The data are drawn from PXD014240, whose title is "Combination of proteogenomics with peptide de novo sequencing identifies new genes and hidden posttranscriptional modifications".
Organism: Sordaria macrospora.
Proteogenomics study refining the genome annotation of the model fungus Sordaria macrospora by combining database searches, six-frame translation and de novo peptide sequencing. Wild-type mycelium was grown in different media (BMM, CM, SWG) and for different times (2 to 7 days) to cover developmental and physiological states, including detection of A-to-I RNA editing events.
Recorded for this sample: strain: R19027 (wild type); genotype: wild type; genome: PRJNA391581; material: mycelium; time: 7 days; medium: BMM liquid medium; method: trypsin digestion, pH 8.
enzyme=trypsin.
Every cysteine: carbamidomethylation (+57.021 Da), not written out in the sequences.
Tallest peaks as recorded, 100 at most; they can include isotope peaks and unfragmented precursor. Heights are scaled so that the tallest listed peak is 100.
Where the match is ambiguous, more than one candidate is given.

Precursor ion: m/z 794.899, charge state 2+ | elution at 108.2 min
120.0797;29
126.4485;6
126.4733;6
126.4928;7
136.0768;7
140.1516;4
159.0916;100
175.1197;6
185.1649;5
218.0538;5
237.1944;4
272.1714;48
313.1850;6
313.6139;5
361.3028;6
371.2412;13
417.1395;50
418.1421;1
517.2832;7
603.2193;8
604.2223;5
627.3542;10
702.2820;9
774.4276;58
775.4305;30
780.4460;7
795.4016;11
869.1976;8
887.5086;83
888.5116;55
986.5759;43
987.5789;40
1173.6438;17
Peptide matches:
* DDWWVIFNAAVPR 0.99
Modifications: none
Elemental formula: C76H105N19O19
Calculated mass: 1587.7834 Da
Intensity explained: 84%
Backbone bonds with an ion: 8 of 12
Protein: Transcriptional repressor Tup1 N-terminal domain-containing protein (SMACR_07111, A0A8S8ZQ94)
Fragment matches: 159.0916: imm(W), 887.5086: y8, 774.4276: y7, 888.5116: y8 M+1, 417.1395: b3, 272.1714: y2, 986.5759: y9, 987.5789: y9 M+1, 775.4305: y7 M+1, 120.0797: imm(F), 371.2412: y3, 627.3542: y6, 702.2820: b5, 603.2193: b4, 175.1197: y1, 604.2223: b4 M+1, 418.1421: b3 M+1